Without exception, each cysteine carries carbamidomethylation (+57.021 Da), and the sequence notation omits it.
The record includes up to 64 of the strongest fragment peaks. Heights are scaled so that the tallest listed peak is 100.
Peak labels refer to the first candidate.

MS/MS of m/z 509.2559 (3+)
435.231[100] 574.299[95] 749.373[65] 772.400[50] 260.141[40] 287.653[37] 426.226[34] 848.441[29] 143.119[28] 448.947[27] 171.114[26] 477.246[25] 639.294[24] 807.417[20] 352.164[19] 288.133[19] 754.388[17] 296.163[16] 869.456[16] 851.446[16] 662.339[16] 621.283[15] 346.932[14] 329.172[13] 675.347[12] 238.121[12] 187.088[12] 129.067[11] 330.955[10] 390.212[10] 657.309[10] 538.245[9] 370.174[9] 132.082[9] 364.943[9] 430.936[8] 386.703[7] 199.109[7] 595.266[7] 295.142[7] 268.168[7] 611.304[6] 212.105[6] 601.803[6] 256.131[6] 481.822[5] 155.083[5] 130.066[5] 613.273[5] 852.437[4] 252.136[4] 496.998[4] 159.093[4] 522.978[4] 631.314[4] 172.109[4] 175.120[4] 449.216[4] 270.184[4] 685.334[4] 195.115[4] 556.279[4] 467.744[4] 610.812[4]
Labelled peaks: 175.120 y1, 390.212 y4, 477.246 y5, 574.299 y6, 287.653 y6++, 675.347 y7, 772.400 y8, 386.703 y8++, 869.456 y9, 435.231 y9++, 657.309 b7, 329.172 y7-H2O++, 754.388 y8-H2O, 851.446 y9-H2O, 426.226 y9-H2O++, 610.812 y14-H2O++, 611.304 y14-NH3++, 538.245 b6-H2O, 639.294 b7-H2O, 260.141 a2, 155.083 internal GP, 171.114 internal TP-CO, 195.115 internal PP, 199.109 internal TP, 212.105 internal GGP, 238.121 internal PGT-H2O, 256.131 internal PGT, 296.163 internal TPP, 159.093 W immonium
Likeliest peptide: TWGGPGTPPTPSGTGR [0.99]
Monoisotopic mass: 1524.7321 Da; Precursor error: +9.0 ppm; Backbone bonds with an ion: 7 of 15; Protein's organism: Homo sapiens; Neutral mass: 1524.746 Da; Order not fixed by the main ion series: T1-T7, G13-G15

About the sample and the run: Species sampled: Homo sapiens. Protein cleavage by trypsin. Fragmentation used: HCD.